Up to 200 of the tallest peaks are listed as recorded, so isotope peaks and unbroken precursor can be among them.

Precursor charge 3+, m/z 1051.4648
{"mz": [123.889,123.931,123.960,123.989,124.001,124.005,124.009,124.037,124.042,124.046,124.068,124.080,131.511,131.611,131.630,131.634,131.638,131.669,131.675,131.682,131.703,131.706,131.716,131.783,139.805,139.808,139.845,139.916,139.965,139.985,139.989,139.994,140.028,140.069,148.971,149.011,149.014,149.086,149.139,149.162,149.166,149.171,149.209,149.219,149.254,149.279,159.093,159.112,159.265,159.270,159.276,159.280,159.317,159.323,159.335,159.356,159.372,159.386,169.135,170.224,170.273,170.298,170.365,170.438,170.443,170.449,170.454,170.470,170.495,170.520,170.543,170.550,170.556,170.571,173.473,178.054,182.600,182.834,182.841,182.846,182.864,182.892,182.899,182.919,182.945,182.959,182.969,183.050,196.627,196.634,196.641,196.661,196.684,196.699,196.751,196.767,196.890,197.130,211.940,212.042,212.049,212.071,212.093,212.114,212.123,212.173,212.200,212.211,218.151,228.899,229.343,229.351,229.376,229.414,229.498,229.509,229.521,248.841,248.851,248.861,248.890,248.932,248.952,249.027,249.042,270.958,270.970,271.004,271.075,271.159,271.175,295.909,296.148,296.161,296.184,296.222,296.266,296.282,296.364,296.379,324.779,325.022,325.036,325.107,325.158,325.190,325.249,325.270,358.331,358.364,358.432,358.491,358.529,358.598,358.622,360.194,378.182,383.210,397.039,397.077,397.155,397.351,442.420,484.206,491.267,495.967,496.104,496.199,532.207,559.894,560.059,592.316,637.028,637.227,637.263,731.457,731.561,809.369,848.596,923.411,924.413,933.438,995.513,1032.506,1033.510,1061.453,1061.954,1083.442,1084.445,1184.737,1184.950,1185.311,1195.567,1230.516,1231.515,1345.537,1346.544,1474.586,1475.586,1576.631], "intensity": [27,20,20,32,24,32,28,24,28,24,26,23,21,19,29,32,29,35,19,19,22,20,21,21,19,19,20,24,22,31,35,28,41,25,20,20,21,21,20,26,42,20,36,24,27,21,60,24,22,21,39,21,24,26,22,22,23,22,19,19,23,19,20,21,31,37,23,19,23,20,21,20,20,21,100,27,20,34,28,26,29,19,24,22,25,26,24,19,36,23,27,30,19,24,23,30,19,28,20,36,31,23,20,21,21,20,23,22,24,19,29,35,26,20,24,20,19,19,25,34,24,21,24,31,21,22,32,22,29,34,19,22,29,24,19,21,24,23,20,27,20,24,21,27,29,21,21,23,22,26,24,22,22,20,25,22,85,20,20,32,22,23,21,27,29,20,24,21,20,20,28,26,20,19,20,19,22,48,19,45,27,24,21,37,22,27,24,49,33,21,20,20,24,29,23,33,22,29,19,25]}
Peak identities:
218.151 y_2+ +AK
378.182 y_3+ +C(cam)
491.267 y_4+ +L
592.316 y_5+ +T
809.369 y_7+ +GC(cam)
923.411 y_8+ +N
1083.442 y_9+ +C(cam)
1230.516 y_10+ +F
1345.537 y_11+ +D
1474.586 y_12+ +E
933.438 b_9+
1032.506 b_10+ +V
1195.567 b_11+ +Y
484.206 b_5-H2O+
159.093 Imm-W
924.413 y_8+ isotope
1033.510 b_10+ isotope
1084.445 y_9+ isotope
1231.515 y_10+ isotope
1346.544 y_11+ isotope
1475.586 y_12+ isotope
Match: ESDLGFQGVVYPVWTEDFC(cam)NGC(cam)TLC(cam)AK (high, 99%)
Mods: carbamidomethylation on C19, carbamidomethylation on C22 and carbamidomethylation on C25
Formula: C138H202N34O45S3
Theoretical neutral mass: 3151.3725 Da
Precursor error: +0.0 ppm
Explained intensity: 14%
Cleavages seen: 13 of 26
Source protein: Dissimilatory sulfite reductase (Desulfoviridin), alpha and beta subunits (asrC, Q1Q5M8)
Protein positions: 155-181
Species: Kuenenia stuttgartiensis
Order taken from the database: E1-V9, P12-T15, G21-C22, A26-K27

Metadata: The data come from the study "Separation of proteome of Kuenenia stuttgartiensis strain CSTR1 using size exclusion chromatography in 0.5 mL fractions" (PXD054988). Species sampled: Candidatus Kuenenia stuttgartensis. Digestion was done with trypsin. Instrument: Orbitrap Fusion; fragmentation: HCD.